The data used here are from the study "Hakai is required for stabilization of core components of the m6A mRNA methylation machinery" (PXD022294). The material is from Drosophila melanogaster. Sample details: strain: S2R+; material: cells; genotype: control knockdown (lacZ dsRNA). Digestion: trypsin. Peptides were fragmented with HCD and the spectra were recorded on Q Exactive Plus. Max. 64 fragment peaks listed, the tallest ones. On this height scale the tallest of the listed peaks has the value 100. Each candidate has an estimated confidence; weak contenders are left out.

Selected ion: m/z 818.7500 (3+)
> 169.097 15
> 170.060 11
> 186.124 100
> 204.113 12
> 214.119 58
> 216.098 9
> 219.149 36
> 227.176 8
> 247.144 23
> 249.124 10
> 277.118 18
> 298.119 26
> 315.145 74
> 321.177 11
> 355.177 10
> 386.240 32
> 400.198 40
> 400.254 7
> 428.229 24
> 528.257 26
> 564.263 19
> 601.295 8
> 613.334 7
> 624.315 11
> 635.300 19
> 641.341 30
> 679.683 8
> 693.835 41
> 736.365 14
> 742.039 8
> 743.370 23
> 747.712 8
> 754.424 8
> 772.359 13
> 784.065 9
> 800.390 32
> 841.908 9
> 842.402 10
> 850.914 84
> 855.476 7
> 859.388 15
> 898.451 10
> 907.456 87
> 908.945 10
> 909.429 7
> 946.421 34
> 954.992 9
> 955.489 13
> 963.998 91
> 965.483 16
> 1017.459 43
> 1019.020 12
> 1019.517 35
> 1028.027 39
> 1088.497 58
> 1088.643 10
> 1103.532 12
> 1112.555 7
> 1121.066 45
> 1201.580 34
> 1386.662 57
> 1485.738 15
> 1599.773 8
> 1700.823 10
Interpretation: NVWQLLTNVGQLAASSHAGGESSK [firm, 99%]
Mods: none | Chemical formula: C105H168N32O36 | Error: -0.7 ppm | Bonds covered: 17 of 23 | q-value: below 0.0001 | Precursor neutral mass: 2453.228 Da
Peak annotations:
ion	m/z
a2	186.124
y20^2	963.998
y19^2	907.456
y18^2	850.914
internal WQ	315.145
b2	214.119
y12	1088.497
y15	1386.662
y22^2	1121.066
y11	1017.459
y15^2	693.835
b3	400.198
y21^2	1028.027
y21-NH3^2	1019.517
y10	946.421
y13	1201.580
y17^2	800.390
b5	641.341
b4	528.257
internal WQL	428.229
y16^2	743.370
y7	635.300
y6	564.263
y16	1485.738
y9	859.388
y8	772.359
y20-NH3^2	955.489
y21-H2O^2	1019.020
y3	321.177
b5-NH3	624.315
y18-NH3^2	842.402
y19-H2O^2	898.451
y18	1700.823
y20-H2O^2	954.992
y18-H2O^2	841.908
internal TN	216.098
b6	754.424
y13^2	601.295
y22^3	747.712
internal LL	227.176
y17	1599.773
b7	855.476
y22-NH3^2	1112.555